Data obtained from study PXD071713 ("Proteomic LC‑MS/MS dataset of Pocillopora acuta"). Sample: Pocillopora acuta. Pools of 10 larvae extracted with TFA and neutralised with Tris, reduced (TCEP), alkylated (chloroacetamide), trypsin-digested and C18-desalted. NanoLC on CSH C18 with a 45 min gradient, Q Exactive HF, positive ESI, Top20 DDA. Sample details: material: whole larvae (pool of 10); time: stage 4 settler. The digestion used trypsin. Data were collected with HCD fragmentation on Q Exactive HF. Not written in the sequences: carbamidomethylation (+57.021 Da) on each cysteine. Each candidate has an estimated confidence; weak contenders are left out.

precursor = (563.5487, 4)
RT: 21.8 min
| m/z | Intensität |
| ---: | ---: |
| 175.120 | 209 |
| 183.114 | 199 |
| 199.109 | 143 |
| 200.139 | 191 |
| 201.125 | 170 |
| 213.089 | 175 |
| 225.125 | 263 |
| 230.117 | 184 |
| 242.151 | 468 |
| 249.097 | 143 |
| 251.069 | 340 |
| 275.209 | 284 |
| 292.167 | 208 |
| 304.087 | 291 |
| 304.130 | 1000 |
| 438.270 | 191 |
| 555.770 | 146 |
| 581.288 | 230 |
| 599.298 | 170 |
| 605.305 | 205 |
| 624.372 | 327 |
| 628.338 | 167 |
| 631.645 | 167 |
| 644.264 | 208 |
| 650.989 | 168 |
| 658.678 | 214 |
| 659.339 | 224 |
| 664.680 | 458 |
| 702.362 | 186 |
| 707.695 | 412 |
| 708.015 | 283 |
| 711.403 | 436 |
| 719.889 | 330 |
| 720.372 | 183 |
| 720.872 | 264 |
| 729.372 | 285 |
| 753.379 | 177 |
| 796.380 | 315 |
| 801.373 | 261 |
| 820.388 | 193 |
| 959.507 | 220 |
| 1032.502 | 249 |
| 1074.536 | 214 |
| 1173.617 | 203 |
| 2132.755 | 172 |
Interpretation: LQQTNVEHKVDTFSSVYKK, probability 0.99
Modifications: none | Monoisotopic mass: 2250.1644 Da | Mass error: +0.6 ppm | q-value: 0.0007 | Residues the ladder does not order: L1-Q2, Q3-E7, H8-K9, T12-F13, S15-V16
Matched peaks:
225.125: b2-NH3
242.151: b2
275.209: y2
438.270: y3
605.305: b16³⁺
624.372: y5
702.362: b18³⁺
711.403: y6
719.889: y12²⁺
796.380: b7-NH3
959.507: y8
1074.536: y9
1173.617: y10